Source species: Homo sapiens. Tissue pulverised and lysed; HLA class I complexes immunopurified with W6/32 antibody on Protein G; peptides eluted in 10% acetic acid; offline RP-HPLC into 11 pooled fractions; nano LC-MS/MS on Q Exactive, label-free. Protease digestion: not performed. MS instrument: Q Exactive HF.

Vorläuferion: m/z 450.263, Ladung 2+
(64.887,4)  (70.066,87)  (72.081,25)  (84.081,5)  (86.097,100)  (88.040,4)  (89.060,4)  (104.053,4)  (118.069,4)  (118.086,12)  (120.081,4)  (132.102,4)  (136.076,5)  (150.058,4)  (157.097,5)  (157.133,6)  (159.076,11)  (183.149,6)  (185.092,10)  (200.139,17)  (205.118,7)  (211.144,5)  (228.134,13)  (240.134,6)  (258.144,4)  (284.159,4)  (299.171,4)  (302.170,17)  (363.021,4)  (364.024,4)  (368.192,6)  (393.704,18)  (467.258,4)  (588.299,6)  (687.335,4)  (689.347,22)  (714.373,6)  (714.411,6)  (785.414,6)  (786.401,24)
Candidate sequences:
1. NLASVLPSV | 0.98
Monoisotopic mass: 898.5124 Da
Explained intensity: 70%
Protein: Ribonucleoprotein PTB-binding 2 (RAVER2, Q9HCJ3)
Protein's organism: Homo sapiens
Observed mass: 898.511 Da
Stretches of unproven order: N1-L2, S4-L6
Labelled peaks:
* 70.066 = imm(P)
* 72.081 = imm(V)
* 86.097 = imm(L/I)
* 118.086 = y1
* 157.097 = int(PS-CO)
* 159.076 = int(AS)
* 183.149 = int(LP-CO)
* 185.092 = int(PS)
* 200.139 = a2
* 205.118 = y2
* 211.144 = int(LP)
* 228.134 = b2
* 240.134 = int(ASV-H2O)
* 258.144 = int(ASV)
* 284.159 = y3-H2O
* 299.171 = b3
* 302.170 = y3
* 368.192 = b4-H2O
* 467.258 = b5-H2O